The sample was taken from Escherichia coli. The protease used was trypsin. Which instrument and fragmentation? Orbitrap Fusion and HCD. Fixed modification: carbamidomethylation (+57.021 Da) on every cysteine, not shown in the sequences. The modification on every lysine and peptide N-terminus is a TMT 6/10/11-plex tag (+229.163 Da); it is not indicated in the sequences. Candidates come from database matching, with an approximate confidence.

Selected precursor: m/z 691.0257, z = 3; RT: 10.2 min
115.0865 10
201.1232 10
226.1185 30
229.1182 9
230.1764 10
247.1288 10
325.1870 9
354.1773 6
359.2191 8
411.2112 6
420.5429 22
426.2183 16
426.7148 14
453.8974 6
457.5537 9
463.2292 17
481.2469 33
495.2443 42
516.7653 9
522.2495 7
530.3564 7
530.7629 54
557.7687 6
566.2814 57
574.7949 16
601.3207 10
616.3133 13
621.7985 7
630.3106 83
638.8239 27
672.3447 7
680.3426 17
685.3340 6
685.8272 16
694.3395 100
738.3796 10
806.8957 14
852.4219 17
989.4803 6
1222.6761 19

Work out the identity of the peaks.
int QP = 226.1185; y2-H2O = 229.1182; y2 = 247.1288; int PQV = 325.1870; int QQP = 354.1773; b6²⁺ = 426.7148; b7²⁺ = 495.2443; b8-NH3²⁺ = 522.2495; b8²⁺ = 530.7629; b9-NH3²⁺ = 557.7687; b9²⁺ = 566.2814; b4 = 601.3207; b10-NH3²⁺ = 621.7985; b10²⁺ = 630.3106; b11-H2O²⁺ = 685.3340; b11-NH3²⁺ = 685.8272; b11²⁺ = 694.3395; b5 = 738.3796; b13²⁺ = 806.8957; b6 = 852.4219; b7 = 989.4803

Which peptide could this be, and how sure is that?
AGNEHNHAAQQPQVLDI (confidence 99%)

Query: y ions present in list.
y2.